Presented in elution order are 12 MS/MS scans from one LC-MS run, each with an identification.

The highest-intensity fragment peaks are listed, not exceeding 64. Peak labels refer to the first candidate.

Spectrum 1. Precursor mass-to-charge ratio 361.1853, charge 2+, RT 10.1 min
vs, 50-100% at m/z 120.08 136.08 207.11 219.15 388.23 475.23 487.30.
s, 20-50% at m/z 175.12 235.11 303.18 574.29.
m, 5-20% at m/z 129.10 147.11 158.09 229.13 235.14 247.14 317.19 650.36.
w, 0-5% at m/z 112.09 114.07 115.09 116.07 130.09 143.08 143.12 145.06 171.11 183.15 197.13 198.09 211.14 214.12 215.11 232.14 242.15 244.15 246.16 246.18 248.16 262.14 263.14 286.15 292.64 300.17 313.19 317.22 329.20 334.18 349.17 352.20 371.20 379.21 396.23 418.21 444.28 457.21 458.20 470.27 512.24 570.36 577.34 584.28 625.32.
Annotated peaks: R-NH3 immonium at 112.09, F immonium at 120.08, y1-NH3 at 158.09, y1 at 175.12, y2-NH3 at 215.11, a2 at 219.15, y2 at 232.14, b2 at 247.14, b3-H2O at 286.15, y3 at 303.18, y4 at 418.21, y5-H2O at 457.21, y5-NH3 at 458.20, y5 at 475.23, y6 at 574.29
Sequence: FVGDAGR
P(correct): 99%
PTMs: none; Precursor mass error: +0.8 ppm; Bond coverage: 6 of 6; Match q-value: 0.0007

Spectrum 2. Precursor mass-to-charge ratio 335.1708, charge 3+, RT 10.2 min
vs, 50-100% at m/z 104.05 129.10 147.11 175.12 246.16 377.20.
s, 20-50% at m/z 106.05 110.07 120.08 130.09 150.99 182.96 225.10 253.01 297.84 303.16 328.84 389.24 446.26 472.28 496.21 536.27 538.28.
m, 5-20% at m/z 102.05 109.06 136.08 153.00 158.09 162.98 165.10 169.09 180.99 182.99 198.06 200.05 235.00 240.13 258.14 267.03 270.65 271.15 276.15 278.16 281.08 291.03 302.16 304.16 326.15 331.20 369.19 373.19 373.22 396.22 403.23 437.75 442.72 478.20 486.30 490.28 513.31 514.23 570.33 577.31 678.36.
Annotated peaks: M immonium at 104.05, H immonium at 110.07, y1-NH3 at 158.09, y1 at 175.12, y2 at 246.16, b3 at 326.15, y3 at 377.20, y8-H2O++ at 442.72, y4 at 490.28, b5-H2O at 496.21, b5 at 514.23, y5 at 577.31, y6 at 678.36
Sequence: TSHTSIMAR
P(correct): 99%
PTMs: none; Precursor mass error: -1.1 ppm; Bond coverage: 6 of 8; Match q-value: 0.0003

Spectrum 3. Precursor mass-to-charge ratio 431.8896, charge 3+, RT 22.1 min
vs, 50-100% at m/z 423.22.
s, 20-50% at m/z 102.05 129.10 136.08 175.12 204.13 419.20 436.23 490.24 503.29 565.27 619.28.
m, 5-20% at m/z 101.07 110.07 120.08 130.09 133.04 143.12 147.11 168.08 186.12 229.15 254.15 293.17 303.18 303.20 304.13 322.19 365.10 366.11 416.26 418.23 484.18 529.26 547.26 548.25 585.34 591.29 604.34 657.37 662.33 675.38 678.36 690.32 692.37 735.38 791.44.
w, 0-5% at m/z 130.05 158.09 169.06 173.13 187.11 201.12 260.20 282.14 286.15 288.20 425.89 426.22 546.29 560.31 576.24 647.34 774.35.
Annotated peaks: Q immonium at 101.07, E immonium at 102.05, F immonium at 120.08, y1-NH3 at 158.09, y1 at 175.12, y2-NH3 at 286.15, y2 at 303.18, y3 at 416.26, b3 at 419.20, parent-H2O+++ at 425.89, parent-H2O+++ 13C at 426.22, b4 at 490.24, y4 at 503.29, a5 at 591.29, y5 at 604.34, b5 at 619.28, y6-H2O at 657.37, a6 at 662.33, y6 at 675.38, b6 at 690.32, b7-NH3 at 774.35
Sequence: RFDAEATSLQR
P(correct): 99%
PTMs: none; Precursor mass error: -0.3 ppm; Bond coverage: 8 of 10; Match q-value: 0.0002
Another precursor seems to contribute: C(cam)WHYTQDVGK [z=3] - y1 at 147.11, y2 at 204.13, y3 at 303.20, y4 at 418.23, b3 at 484.18, y5 at 546.29

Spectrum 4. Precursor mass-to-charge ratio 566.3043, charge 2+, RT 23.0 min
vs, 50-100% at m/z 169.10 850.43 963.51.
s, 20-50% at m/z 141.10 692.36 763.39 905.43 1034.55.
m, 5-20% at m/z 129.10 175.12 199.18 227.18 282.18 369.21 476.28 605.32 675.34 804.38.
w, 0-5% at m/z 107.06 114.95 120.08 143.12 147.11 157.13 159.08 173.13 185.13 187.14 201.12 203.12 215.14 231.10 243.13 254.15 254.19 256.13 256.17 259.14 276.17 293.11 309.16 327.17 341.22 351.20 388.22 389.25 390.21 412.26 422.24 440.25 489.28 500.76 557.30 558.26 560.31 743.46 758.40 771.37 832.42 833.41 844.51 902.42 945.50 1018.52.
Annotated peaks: a2 at 141.10, AI-CO internal at 157.13, SA internal at 159.08, b2 at 169.10, IS-CO internal at 173.13, y1 at 175.12, AI internal at 185.13, IT-CO internal at 187.14, IS internal at 201.12, IT internal at 215.14, a3 at 254.19, y2-NH3 at 259.14, y2 at 276.17, b3 at 282.18, a4 at 341.22, b4-H2O at 351.20, b4 at 369.21, y3 at 389.25, a5 at 412.26, b5-H2O at 422.24, b5 at 440.25, y4 at 476.28, parent-H2O++ at 557.30, y5 at 605.32, y6 at 692.36, y7 at 763.39, y8-H2O at 832.42, y8 at 850.43, y9-H2O at 945.50, y9 at 963.51, y10 at 1034.55
Sequence: PAISASESITR
P(correct): 90%
PTMs: none; Precursor mass error: +0.8 ppm; Bond coverage: 10 of 10

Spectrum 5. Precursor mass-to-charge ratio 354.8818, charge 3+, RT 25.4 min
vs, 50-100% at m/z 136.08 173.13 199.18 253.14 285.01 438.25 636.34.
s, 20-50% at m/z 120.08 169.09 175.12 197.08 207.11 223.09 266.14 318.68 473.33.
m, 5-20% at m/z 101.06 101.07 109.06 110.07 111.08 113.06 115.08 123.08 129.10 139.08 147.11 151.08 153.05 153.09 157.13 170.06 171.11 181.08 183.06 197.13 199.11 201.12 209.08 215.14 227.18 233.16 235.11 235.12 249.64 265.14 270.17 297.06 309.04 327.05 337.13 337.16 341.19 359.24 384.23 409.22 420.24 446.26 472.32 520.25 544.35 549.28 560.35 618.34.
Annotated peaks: H immonium at 110.07, y1-H2O at 129.10, y1 at 147.11, a2 at 199.18, b2 at 227.18, y6++ at 318.68, y3 at 341.19, y4-H2O at 420.24, y4 at 438.25, y6-H2O at 618.34, y6 at 636.34
Sequence: LLTVPTPHGK
P(correct): 99%
PTMs: none; Precursor mass error: +0.2 ppm; Bond coverage: 5 of 9; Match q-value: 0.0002

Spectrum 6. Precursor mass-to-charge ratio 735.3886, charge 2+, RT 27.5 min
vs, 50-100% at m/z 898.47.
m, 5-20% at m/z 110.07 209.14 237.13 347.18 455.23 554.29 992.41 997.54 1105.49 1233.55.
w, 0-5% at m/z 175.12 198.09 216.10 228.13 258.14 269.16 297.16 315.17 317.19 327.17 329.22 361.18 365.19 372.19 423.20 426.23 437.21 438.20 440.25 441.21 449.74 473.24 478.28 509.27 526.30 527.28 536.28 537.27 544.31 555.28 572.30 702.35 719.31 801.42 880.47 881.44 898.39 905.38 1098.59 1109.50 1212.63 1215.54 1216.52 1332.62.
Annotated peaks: y1 at 175.12, NT-H2O internal at 198.09, NT internal at 216.10, IN internal at 228.13, b3 at 258.14, NTV-H2O internal at 297.16, NTV internal at 315.17, y3 at 317.19, b4 at 372.19, y9++ at 449.74, b5-H2O at 455.23, b5 at 473.24, a6 at 544.31, b6-H2O at 554.29, b6-NH3 at 555.28, b6 at 572.30, y7 at 702.35, y8 at 801.42, y9-H2O at 880.47, y9-NH3 at 881.44, y9 at 898.47, y10 at 997.54, y11 at 1098.59, y12 at 1212.63
Sequence: SGINTVPVGQAEAAR
P(correct): 99%
PTMs: none; Precursor mass error: -0.5 ppm; Bond coverage: 8 of 14; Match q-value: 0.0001
Another precursor seems to contribute: HVQLSGEGWDADR [z=2] - b2 at 237.13, y3 at 361.18, b3 at 365.19, b4 at 478.28, y6 at 719.31, y8 at 905.38, y9 at 992.41, y10 at 1105.49, b10 at 1109.50, y11 at 1233.55, y12 at 1332.62

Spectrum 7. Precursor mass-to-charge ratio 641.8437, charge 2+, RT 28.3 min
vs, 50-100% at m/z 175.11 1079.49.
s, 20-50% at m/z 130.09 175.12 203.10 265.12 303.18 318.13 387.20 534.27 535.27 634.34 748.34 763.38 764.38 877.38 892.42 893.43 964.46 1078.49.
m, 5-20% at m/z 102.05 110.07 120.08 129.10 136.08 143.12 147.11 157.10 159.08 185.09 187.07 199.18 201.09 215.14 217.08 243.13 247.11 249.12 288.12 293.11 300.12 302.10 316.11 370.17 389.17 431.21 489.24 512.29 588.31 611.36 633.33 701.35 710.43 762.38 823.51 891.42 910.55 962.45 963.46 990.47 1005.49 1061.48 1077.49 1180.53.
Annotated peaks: E immonium at 102.05, H immonium at 110.07, y1 at 175.12, b3 at 302.10, y4 at 512.29, y5 at 611.36, parent-NH3++ at 633.33, y6 at 710.43, y7 at 823.51, y8 at 910.55
Sequence: DGEASLVVVTHR
P(correct): 90%
PTMs: none; Precursor mass error: +4.0 ppm; Bond coverage: 7 of 11; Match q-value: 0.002

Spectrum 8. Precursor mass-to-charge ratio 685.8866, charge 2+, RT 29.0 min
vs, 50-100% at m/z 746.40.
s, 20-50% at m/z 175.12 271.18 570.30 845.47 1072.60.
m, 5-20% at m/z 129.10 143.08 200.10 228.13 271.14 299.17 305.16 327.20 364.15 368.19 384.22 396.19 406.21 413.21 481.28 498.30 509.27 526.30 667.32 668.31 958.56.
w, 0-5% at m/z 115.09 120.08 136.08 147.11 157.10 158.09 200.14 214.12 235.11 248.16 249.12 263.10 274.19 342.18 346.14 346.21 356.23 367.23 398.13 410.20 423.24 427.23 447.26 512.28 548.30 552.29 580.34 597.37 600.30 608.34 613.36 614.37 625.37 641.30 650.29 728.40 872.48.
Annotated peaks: a2 at 115.09, y1-H2O at 129.10, b2 at 143.08, y1 at 147.11, GV internal at 157.10, b3 at 200.10, y2-H2O at 200.14, VN internal at 214.12, NI internal at 228.13, GVN internal at 271.14, y3-H2O at 271.18, b4 at 299.17, VNI internal at 327.20, AGVN internal at 342.18, y4 at 346.21, GVNI internal at 384.22, b5-NH3 at 396.19, b5 at 413.21, y9++ at 423.24, y5 at 447.26, a6 at 498.30, b6-NH3 at 509.27, b6 at 526.30, y6 at 548.30, a7 at 597.37, b7-NH3 at 608.34, b7 at 625.37, y8-H2O at 728.40, y8 at 746.40, y9 at 845.47, y10 at 958.56, y11 at 1072.60
Sequence: AAGVNIVPTTTGAAK
P(correct): 99%
PTMs: none; Precursor mass error: +1.5 ppm; Bond coverage: 10 of 14; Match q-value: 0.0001

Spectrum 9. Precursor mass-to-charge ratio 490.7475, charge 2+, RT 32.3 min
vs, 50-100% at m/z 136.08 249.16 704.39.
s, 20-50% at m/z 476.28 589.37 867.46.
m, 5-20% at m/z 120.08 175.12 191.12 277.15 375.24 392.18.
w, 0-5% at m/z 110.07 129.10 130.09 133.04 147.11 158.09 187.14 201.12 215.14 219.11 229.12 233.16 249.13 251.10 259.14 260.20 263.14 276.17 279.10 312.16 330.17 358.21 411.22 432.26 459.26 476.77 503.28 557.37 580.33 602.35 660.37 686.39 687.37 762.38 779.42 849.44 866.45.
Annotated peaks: F immonium at 120.08, y1-H2O at 129.10, y1-NH3 at 130.09, C(cam) immonium at 133.04, y1 at 147.11, a2 at 191.12, b2 at 219.11, y2 at 260.20, y5 at 503.28, y6 at 602.35, y7 at 762.38
Sequence: AFC(cam)VGADLK
P(correct): 90%
PTMs: carbamidomethylation on C3; Precursor mass error: +0.8 ppm; Bond coverage: 5 of 8; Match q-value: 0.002

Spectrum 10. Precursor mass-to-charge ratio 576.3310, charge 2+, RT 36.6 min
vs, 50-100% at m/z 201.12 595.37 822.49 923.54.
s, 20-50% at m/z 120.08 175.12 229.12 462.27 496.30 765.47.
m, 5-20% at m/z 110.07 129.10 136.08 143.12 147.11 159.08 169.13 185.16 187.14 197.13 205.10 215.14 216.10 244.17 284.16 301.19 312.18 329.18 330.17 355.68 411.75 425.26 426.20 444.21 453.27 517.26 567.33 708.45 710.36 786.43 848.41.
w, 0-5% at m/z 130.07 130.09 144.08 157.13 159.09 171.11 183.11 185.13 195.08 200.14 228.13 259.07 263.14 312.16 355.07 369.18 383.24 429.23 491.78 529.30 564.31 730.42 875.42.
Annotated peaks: H immonium at 110.07, GI-CO internal at 143.12, AL-CO internal at 157.13, TG internal at 159.08, GI internal at 171.11, y1 at 175.12, AL internal at 185.13, LT-CO internal at 187.14, LT-H2O internal at 197.13, a2 at 201.12, LT internal at 215.14, TGG internal at 216.10, GGI internal at 228.13, b2 at 229.12, b3-H2O at 312.16, y2 at 312.18, LTGG internal at 329.18, b3 at 330.17, b4-H2O at 369.18, y7++ at 383.24, y8++ at 411.75, y3 at 425.26, b5-H2O at 426.20, b5 at 444.21, y9-H2O++ at 453.27, y9++ at 462.27, y4 at 496.30, parent-H2O++ at 567.33, y5 at 595.37, y6 at 708.45, y7 at 765.47, y8 at 822.49, y9 at 923.54
Sequence: DLTGGIVALHR
P(correct): 99%
PTMs: none; Precursor mass error: +1.4 ppm; Bond coverage: 9 of 10; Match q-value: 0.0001

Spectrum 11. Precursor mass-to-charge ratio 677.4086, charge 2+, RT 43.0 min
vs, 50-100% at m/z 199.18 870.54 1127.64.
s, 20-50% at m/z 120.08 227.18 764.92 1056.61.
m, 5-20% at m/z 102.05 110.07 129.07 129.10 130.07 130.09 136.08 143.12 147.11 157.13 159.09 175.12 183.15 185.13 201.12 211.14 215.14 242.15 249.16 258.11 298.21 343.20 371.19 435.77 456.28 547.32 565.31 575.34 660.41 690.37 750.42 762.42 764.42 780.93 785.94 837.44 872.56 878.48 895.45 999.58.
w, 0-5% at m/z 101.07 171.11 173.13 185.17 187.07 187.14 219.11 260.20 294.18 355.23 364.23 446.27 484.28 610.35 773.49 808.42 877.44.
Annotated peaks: AG-CO internal at 101.07, E immonium at 102.05, AG internal at 129.07, IA-CO internal at 157.13, TV-CO internal at 173.13, y1 at 175.12, PL-CO internal at 183.15, IA internal at 185.13, GE internal at 187.07, LT-CO internal at 187.14, a2 at 199.18, TV internal at 201.12, PL internal at 211.14, LT internal at 215.14, b2 at 227.18, IAG internal at 242.15, AGE internal at 258.11, b3 at 298.21, b4 at 355.23, IAGE internal at 371.19, y8++ at 435.77, y4 at 446.27, a5 at 456.28, b5 at 484.28, y5 at 547.32, y6 at 660.41, y7 at 773.49, y8 at 870.54, y9 at 999.58, y10 at 1056.61, y11 at 1127.64
Sequence: IIAGEPLLTVTAR
P(correct): 99%
PTMs: none; Precursor mass error: -0.1 ppm; Bond coverage: 9 of 12; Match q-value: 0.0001

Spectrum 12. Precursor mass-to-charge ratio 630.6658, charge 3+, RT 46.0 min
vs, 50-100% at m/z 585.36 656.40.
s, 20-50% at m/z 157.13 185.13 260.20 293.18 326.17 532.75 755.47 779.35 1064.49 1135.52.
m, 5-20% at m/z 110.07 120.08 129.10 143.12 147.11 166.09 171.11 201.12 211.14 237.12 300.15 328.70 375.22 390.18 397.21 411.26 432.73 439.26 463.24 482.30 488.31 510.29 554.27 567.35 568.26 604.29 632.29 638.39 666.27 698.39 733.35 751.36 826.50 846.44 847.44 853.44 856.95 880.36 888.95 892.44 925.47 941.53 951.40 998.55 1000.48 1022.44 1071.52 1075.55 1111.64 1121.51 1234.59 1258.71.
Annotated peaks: H immonium at 110.07, F immonium at 120.08, y1-H2O at 129.10, LG-CO internal at 143.12, y1 at 147.11, a2 at 157.13, LG internal at 171.11, b2 at 185.13, PL internal at 211.14, y2 at 260.20, y5++ at 293.18, PLD internal at 326.17, y6++ at 328.70, y3 at 375.22, b6++ at 390.18, APLD internal at 397.21, PLDL internal at 439.26, y4 at 488.31, b9++ at 532.75, y5-H2O at 567.35, b10++ at 568.26, y5 at 585.36, a5 at 604.29, b5 at 632.29, y6-H2O at 638.39, y6 at 656.40, y13++ at 698.39, a6 at 751.36, y7 at 755.47, b6 at 779.35, y8 at 826.50, y15++ at 853.44, y16-CH4SO++ at 856.95, y16++ at 888.95, b7 at 892.44, y9 at 941.53, y10 at 998.55, b9-CH4SO at 1000.48, b9 at 1064.49, b10-CH4SO at 1071.52, y11 at 1111.64, b10 at 1135.52, b11 at 1234.59, y12 at 1258.71
Sequence: IAM(ox)YHFLGDAVAPLDLK
P(correct): 99%
PTMs: oxidation on M3; Precursor mass error: -0.1 ppm; Bond coverage: 15 of 16; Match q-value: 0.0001

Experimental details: Proteolysis was carried out with trypsin. Setup: Orbitrap Exploris 480, HCD.